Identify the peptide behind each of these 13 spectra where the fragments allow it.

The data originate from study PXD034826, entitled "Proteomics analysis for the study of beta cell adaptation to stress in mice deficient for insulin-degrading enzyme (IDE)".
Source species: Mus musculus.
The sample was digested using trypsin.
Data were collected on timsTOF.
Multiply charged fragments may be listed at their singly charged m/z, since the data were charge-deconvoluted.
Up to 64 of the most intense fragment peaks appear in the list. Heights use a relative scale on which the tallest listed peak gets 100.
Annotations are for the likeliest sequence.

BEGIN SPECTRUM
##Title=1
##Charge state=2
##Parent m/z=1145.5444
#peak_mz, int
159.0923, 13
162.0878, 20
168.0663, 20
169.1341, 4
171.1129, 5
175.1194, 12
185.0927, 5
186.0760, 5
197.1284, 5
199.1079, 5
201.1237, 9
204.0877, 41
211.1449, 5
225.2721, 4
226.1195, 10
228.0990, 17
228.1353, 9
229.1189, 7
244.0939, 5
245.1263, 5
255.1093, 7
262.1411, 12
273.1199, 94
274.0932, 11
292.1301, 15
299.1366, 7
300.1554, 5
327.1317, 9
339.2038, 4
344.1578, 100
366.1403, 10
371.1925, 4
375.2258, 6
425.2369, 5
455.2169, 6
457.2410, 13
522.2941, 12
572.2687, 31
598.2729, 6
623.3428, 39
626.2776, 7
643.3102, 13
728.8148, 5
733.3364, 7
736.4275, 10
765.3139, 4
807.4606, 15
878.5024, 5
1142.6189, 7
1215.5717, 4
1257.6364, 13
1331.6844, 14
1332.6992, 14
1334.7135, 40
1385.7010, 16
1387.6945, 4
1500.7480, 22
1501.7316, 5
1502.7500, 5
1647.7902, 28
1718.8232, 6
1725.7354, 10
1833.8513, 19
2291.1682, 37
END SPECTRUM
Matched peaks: 201.1237 internal LD-CO, 229.1189 internal LD, 244.0939 internal DGA, 245.1263 a2, 255.1093 b2-H2O, 262.1411 y2, 273.1199 b2, 300.1554 internal ALD, 327.1317 b3-NH3, 344.1578 b3, 371.1925 internal ALDA, 375.2258 y3, 457.2410 b4, 522.2941 y4, 572.2687 b5, 623.3428 y5, 626.2776 b6-NH3, 643.3102 b6, 736.4275 y6, 807.4606 y7, 878.5024 y8, 1142.6189 y10, 1257.6364 y11, 1385.7010 y13, 1647.7902 y15, 1718.8232 y16, 1833.8513 y17
Candidates, best first:
1) [Carbamidomethyl]-SQALDAFDGADYTAAITFLDK: favoured, 70%
2) other: outside chance, 30%

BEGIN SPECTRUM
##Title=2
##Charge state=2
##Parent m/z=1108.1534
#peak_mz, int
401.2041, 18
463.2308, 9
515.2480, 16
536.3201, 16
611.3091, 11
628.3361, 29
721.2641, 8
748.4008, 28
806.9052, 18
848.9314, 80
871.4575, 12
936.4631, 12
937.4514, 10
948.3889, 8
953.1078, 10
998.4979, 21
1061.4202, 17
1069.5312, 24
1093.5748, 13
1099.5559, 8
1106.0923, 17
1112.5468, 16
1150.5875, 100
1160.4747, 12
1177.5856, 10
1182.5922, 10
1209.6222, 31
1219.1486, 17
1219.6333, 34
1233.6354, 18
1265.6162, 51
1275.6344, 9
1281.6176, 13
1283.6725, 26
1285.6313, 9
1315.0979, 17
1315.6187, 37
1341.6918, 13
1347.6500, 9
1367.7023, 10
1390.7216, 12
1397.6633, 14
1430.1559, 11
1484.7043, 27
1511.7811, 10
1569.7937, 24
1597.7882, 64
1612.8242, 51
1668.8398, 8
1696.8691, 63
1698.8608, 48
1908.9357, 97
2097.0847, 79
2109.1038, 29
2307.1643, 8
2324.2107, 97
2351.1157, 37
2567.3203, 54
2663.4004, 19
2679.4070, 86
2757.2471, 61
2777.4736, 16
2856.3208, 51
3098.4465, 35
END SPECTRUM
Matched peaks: 1093.5748 y9, 1150.5875 y10, 1281.6176 y11
Candidates, best first:
1) LLALALIIIMGIVQIC[Carbamidomethyl]KGEF: uncertain, 60%
2) other: uncertain, 40%

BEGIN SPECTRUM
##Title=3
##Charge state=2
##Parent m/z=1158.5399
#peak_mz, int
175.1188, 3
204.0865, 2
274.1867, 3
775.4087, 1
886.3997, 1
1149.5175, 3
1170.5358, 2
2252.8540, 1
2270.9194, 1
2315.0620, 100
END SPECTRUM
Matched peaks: 175.1188 y1, 274.1867 y2, 775.4087 y6, 1149.5175 prec-NH3²⁺, 1170.5358 y10-NH3, 2315.0620 prec
Candidates, best first:
1) WWQQEEQLGPEESREEVR at M+1: uncertain, 60%
2) other: uncertain, 40%

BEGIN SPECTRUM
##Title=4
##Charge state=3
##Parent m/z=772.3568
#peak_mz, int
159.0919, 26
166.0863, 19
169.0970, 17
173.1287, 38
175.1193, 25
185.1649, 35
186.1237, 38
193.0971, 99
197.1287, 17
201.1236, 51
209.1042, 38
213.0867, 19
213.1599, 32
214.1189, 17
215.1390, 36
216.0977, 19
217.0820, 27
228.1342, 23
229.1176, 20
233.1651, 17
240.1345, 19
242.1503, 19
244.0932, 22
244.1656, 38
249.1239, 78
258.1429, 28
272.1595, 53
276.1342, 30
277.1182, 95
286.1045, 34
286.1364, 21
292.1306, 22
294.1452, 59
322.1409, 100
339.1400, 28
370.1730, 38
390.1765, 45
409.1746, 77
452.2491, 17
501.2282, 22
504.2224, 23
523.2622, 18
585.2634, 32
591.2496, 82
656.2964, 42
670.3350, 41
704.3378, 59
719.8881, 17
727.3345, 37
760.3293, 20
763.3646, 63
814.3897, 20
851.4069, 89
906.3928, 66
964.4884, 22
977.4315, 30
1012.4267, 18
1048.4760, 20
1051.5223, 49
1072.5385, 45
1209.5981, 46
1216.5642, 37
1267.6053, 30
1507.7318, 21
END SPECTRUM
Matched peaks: 193.0971 a1, 214.1189 internal AAA, 216.0977 internal SGA, 294.1452 a2, 322.1409 b2, 339.1400 internal SNH, 370.1730 internal PSGQ, 390.1765 y3, 504.2224 y4, 591.2496 y5, 704.3378 y6, 760.3293 b7-H2O, 851.4069 y7, 906.3928 b9, 964.4884 y8, 977.4315 b10, 1048.4760 b11, 1051.5223 y9, 1267.6053 y11
Candidates, best first:
1) [Carbamidomethyl]-YTPSGQSGAAASESLFISNHAY: favoured, 65%
2) other: outside chance, 35%

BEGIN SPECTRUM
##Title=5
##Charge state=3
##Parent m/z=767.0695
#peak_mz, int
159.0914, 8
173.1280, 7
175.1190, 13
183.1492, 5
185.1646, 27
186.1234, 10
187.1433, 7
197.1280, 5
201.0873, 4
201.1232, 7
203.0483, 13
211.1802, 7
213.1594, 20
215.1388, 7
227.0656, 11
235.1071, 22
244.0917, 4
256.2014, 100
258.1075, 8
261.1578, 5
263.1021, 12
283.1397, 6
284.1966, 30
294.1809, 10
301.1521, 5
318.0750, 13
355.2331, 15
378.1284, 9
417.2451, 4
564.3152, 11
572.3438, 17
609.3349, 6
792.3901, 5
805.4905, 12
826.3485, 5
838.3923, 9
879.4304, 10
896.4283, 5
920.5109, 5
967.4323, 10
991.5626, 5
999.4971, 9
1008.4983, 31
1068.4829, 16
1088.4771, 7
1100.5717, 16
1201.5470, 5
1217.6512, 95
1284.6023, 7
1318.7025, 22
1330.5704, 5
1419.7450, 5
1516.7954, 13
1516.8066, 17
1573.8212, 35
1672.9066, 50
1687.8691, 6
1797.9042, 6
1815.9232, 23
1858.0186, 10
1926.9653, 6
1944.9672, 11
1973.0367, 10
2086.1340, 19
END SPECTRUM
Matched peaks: 175.1190 y1, 201.0873 internal AE, 256.2014 a2, 258.1075 internal AEG, 261.1578 internal IF, 284.1966 b2, 355.2331 b3, 417.2451 y3, 564.3152 y4, 609.3349 y10²⁺, 805.4905 y6, 920.5109 y7, 991.5626 y8, 999.4971 y19-H2O²⁺, 1008.4983 y19²⁺, 1217.6512 y10, 1318.7025 y11, 1419.7450 y12, 1516.7954 y13, 1573.8212 y14, 1687.8691 y15, 1797.9042 y17-H2O, 1815.9232 y17, 1926.9653 y18-H2O, 1944.9672 y18
Candidates, best first:
1) [Carbamidomethyl]-IIAEGANGPTTPEADKIFLER: favoured, 65%
2) other: outside chance, 35%

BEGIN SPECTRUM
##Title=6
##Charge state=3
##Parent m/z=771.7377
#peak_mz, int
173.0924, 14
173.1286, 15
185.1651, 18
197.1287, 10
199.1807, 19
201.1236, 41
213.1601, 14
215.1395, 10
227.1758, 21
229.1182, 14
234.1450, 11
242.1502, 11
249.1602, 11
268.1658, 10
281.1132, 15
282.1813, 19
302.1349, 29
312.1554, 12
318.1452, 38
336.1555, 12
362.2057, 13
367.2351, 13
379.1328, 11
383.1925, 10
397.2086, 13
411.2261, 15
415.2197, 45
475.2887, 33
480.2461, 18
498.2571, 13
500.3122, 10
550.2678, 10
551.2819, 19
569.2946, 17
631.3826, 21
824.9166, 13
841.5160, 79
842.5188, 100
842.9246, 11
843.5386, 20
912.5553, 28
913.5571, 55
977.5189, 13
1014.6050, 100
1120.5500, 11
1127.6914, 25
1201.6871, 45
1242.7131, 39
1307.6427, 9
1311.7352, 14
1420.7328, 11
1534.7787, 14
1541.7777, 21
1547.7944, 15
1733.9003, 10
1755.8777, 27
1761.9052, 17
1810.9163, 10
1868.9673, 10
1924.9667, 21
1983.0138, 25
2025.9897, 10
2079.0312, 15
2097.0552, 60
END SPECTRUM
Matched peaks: 173.0924 b2, 318.1452 b3-H2O, 336.1555 b3, 842.9246 b16²⁺, 1120.5500 b10, 1547.7944 b15, 1733.9003 y17-NH3, 1755.8777 b17, 1868.9673 b18, 1983.0138 b19, 2079.0312 b20-H2O, 2097.0552 b20
Candidates, best first:
1) ATYLNSFSHVGTGIVHAINNVV: favoured, 65%
2) other: outside chance, 35%

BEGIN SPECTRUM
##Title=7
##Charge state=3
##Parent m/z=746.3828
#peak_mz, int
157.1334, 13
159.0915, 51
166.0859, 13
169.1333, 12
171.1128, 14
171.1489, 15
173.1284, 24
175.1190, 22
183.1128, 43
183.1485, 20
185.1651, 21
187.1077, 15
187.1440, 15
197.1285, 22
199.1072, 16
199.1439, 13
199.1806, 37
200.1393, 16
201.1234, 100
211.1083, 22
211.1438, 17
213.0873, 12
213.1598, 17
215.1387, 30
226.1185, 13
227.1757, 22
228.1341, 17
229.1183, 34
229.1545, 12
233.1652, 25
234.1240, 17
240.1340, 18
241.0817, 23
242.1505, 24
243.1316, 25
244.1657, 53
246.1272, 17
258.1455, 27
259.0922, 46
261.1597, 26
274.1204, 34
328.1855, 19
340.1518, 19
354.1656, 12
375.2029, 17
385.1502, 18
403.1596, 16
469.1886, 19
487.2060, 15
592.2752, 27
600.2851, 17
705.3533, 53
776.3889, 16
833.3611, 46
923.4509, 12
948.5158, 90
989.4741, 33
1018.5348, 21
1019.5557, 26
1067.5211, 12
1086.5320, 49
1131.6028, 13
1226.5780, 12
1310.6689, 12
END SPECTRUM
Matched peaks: 201.1234 a2, 211.1083 b2-H2O, 229.1183 b2, 240.1340 internal IGS-H2O, 244.1657 y2, 258.1455 internal IGS, 328.1855 internal IVD, 340.1518 b3-H2O, 469.1886 b4-H2O, 487.2060 b4, 592.2752 internal PEDIH, 600.2851 b5, 705.3533 internal PEDIHI, 948.5158 y8, 1019.5557 y9, 1310.6689 y12
Candidates, best first:
1) EVEEIVDIGSFAPEDIHIPK: probable, 90%
Molecular formula: C101H157N23O34 | Cleavages seen: 7 of 19 | Termini: one end was not made by the enzyme

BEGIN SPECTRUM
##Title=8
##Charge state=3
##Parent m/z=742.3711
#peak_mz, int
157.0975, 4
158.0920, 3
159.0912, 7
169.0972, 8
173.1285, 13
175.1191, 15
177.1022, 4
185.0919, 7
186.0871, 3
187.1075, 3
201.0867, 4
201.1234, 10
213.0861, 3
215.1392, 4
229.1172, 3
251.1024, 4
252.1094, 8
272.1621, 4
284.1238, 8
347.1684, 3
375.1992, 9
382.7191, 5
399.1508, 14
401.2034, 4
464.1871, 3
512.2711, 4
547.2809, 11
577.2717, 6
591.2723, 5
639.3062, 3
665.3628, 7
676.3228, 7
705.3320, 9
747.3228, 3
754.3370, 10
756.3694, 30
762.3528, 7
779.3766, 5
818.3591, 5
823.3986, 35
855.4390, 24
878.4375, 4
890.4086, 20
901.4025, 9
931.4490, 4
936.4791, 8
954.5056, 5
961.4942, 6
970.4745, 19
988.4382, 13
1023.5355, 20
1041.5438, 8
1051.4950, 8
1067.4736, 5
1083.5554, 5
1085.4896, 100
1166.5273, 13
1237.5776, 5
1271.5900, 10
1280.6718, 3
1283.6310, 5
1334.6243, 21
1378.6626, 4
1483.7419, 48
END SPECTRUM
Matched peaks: 157.0975 internal PS-CO, 158.0920 y1-NH3, 169.0972 internal VS-H2O, 175.1191 y1, 185.0919 internal PS, 187.1075 internal VS, 201.0867 internal AE, 375.1992 y3, 512.2711 b9-H2O²⁺, 591.2723 y5, 754.3370 y6, 756.3694 b6, 855.4390 b7, 901.4025 y7, 954.5056 b8, 988.4382 y8, 1023.5355 b9-H2O, 1041.5438 b9, 1067.4736 y9-H2O, 1085.4896 y9, 1271.5900 y11
Candidates, best first:
1) [Carbamidomethyl]-KPVVDC[Carbamidomethyl]VVSVPSFYTDAER: uncertain, 60%
2) K[Carbamidomethyl]PVVDC[Carbamidomethyl]VVSVPSFYTDAER: outside chance, 10%
3) other: outside chance, 30%
The fragments leave the site open.

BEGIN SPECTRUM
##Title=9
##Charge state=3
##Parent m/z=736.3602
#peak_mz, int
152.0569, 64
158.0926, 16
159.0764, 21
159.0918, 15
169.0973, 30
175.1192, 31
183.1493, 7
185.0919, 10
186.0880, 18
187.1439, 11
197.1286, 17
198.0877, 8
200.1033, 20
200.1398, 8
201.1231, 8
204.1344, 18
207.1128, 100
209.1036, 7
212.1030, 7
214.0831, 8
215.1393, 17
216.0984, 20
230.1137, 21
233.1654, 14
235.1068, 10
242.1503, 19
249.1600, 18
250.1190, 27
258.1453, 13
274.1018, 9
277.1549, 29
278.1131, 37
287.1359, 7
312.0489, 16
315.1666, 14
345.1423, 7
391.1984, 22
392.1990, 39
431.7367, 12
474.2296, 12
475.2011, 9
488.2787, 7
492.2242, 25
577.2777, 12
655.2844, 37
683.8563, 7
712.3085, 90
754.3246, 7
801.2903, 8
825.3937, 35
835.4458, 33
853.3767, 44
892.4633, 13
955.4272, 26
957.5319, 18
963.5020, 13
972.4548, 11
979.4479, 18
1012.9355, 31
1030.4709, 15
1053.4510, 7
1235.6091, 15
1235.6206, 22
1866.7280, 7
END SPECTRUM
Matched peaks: no ion series assigned
Candidates, best first: unidentified

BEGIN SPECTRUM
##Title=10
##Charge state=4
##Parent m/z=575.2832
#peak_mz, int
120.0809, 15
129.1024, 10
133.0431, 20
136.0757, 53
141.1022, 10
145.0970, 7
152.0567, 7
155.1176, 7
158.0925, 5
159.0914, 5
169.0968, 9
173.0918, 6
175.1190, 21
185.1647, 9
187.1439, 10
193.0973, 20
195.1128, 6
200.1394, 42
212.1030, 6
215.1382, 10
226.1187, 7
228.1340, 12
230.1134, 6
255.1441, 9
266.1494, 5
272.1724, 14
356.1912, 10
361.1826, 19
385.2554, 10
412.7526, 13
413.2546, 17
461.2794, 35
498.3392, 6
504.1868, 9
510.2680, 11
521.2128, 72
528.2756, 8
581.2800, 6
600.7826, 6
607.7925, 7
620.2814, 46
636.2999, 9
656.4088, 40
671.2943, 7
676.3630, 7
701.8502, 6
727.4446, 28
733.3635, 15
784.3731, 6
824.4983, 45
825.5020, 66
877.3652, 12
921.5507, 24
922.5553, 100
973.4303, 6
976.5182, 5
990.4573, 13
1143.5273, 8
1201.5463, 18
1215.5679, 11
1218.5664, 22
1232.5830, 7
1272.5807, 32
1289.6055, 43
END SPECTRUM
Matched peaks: 133.0431 imm(C(cam)), 136.0757 imm(Y), 158.0925 a1, 175.1190 y1, 361.1826 y3, 504.1868 y4-NH3, 521.2128 y4, 600.7826 b10-H2O²⁺, 620.2814 y5, 636.2999 b11-H2O²⁺, 701.8502 b12²⁺, 733.3635 y6, 877.3652 b7, 973.4303 b8-NH3, 990.4573 b8, 1201.5463 b10-NH3, 1218.5664 b10, 1272.5807 b11-NH3, 1289.6055 b11
Candidates, best first:
1) [Carbamidomethyl]-QHLC[Carbamidomethyl]GSHLVEALYLVC[Carbamidomethyl]GER: outside chance, 35%
2) QH[Carbamidomethyl]LC[Carbamidomethyl]GSHLVEALYLVC[Carbamidomethyl]GER: outside chance, 25%
3) QHLC[Carbamidomethyl]GSH[Carbamidomethyl]LVEALYLVC[Carbamidomethyl]GER: outside chance, 15%
4) other: outside chance, 25%
The fragments leave the site open.

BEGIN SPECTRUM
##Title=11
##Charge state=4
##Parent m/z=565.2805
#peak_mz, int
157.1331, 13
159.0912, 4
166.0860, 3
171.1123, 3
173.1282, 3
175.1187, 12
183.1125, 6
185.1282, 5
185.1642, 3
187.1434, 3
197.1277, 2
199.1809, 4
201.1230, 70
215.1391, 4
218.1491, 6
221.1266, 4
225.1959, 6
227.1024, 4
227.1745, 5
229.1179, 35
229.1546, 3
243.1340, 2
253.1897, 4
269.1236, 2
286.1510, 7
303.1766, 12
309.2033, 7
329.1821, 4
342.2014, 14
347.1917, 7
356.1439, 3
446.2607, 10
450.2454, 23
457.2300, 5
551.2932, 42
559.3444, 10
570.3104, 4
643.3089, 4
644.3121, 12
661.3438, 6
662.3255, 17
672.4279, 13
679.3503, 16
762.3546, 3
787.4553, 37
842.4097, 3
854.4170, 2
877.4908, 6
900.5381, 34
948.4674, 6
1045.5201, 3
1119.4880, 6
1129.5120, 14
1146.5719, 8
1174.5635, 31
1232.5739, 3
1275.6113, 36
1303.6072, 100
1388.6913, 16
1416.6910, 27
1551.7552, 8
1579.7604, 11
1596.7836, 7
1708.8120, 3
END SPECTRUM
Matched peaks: 157.1331 a2, 175.1187 y1, 185.1282 b2, 199.1809 internal LL-CO, 215.1391 internal LE-CO, 227.1024 internal EP, 227.1745 internal LL, 243.1340 internal LE, 286.1510 y2-NH3, 303.1766 y2, 356.1439 internal EPE, 450.2454 y3, 551.2932 y4, 661.3438 y5-H2O, 662.3255 y5-NH3, 679.3503 y5, 842.4097 y6, 948.4674 b8, 1045.5201 b9, 1146.5719 a10, 1174.5635 b10, 1275.6113 a11, 1303.6072 b11, 1388.6913 a12, 1416.6910 b12, 1551.7552 a13, 1579.7604 b13
Candidates, best first:
1) ALLELQLEPEELYQTFQR, carrying a calcium ion in place of two protons (+37.947 Da) at an undetermined site: uncertain, 45%
2) ALLELQLEPEEIYQTFQR and a calcium ion in place of two protons (+37.947 Da), position not fixed by the fragments: uncertain, 45%
I/L variants: identical fragment masses.

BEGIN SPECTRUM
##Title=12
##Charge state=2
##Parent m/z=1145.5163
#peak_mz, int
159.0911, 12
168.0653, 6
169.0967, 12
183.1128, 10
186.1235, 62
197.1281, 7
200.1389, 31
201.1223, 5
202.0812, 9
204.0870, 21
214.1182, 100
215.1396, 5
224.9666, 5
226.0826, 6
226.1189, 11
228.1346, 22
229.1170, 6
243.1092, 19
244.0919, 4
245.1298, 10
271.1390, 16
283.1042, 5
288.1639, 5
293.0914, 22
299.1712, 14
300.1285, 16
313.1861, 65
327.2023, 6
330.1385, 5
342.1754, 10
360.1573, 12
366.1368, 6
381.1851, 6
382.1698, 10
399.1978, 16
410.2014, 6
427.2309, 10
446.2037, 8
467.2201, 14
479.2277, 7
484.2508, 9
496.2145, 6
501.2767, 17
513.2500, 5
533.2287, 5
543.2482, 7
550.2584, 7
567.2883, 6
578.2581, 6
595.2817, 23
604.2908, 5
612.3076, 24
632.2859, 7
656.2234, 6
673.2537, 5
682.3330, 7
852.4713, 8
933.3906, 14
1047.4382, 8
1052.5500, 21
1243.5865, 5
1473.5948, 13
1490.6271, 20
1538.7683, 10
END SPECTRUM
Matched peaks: 159.0911 imm(W), 186.1235 a2, 214.1182 b2, 271.1390 internal VNG, 299.1712 y3-H2O, 300.1285 internal NGQ, 313.1861 b3, 330.1385 internal SNQ, 342.1754 internal NQV, 399.1978 internal VNGQ, 410.2014 b4-NH3, 427.2309 b4, 446.2037 internal PFSN, 467.2201 b5-NH3, 484.2508 b5, 595.2817 b6-NH3, 612.3076 b6, 632.2859 internal PFSNW, 1047.4382 y9, 1243.5865 b11
Candidates, best first:
1) NVVNGQPFSNWWDNNSNQVA: probable, 90%
Molecular formula: C100H140N30O33 | Cleavages seen: 6 of 19 | Termini: one end was not made by the enzyme

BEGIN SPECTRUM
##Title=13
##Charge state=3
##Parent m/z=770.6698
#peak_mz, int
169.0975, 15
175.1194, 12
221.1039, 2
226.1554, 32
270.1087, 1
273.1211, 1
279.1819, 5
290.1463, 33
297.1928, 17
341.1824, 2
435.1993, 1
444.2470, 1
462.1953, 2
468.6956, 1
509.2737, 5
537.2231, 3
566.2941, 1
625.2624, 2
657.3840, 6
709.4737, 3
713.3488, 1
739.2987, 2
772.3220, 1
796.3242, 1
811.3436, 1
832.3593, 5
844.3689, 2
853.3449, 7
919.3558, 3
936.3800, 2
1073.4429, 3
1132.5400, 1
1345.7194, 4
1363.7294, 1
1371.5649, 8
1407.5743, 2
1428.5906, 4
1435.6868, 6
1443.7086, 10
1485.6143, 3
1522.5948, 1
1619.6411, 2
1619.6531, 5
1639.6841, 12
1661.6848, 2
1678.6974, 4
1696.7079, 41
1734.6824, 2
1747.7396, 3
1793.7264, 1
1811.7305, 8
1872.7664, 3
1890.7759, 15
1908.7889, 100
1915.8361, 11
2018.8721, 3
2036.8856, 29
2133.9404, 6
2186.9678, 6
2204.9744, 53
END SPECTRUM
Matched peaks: no ion series assigned
Candidates, best first: no peptide assigned